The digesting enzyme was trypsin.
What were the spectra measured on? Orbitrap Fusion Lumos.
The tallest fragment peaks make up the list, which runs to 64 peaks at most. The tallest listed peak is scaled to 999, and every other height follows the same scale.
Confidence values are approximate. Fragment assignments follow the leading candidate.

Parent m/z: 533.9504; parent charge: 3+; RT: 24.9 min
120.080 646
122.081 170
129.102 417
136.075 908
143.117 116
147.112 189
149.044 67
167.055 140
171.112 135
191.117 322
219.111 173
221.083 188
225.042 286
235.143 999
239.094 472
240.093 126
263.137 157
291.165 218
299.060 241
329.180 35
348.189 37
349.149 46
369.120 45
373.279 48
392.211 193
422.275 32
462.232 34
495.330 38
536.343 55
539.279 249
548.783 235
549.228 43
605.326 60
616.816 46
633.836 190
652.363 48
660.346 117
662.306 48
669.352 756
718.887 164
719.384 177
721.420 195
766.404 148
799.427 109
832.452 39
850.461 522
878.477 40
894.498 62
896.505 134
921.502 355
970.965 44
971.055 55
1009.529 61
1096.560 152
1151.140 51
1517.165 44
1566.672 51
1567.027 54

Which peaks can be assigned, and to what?
- imm(F), 120.080
- y1-18, 129.102
- imm(Y), 136.075
- internal VA-28, 143.117
- y1, 147.112
- internal VA, 171.112
- a2, 235.143
- b2, 263.137
- y3, 291.165
- internal AGLS, 329.180
- y4, 392.211
- y5, 539.279
- y10(2+), 548.783
- y11(2+), 605.326
- y12(2+), 633.836
- y6, 652.363
- y13-18(2+), 660.346
- y13(2+), 669.352
- y14(2+), 718.887
- y14(2+) M+1, 719.384
- y7, 766.404
- y8, 894.498
- y9, 1009.529
- y10, 1096.560

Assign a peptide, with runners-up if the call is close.
YVAGLSDKNIFTSGK
Posterior probability: 0.99